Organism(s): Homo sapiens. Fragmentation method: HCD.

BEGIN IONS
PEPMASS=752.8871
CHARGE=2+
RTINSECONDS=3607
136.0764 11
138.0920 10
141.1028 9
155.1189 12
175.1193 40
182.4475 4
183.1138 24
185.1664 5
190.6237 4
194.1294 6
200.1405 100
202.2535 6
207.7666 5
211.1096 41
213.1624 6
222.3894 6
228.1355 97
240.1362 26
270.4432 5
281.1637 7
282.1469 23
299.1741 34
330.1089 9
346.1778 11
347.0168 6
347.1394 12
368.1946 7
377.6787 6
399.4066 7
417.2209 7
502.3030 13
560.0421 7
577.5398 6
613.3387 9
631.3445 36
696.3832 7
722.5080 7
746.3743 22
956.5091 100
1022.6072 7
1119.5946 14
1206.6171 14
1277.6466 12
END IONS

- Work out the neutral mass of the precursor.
  Neutral mass: 1503.760 Da; formula: (m/z − 1.00728) × 2.

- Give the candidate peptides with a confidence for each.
  - NLASYPIDELVDR [near certain]

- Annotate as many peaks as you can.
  [(136.08, "immonium Y"), (175.12, "y1"), (185.17, "internal-LV-CO"), (200.14, "a2"), (211.11, "b2-NH3"), (213.16, "internal-LV"), (228.14, "b2"), (281.16, "b3-H2O"), (282.15, "b3-NH3"), (299.17, "b3"), (368.19, "b4-H2O"), (502.30, "y4"), (613.34, "y5-H2O"), (631.34, "y5"), (746.37, "y6"), (956.51, "y8"), (1206.62, "y10"), (1277.65, "y11")]

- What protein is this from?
  Threonylcarbamoyladenosine tRNA methylthiotransferase (CDKAL1, Q5VV42), residues 229 to 241.

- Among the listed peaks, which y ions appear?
  y1, y4, y5, y6, y8, y10 and y11.

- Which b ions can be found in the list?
  b2 and b3.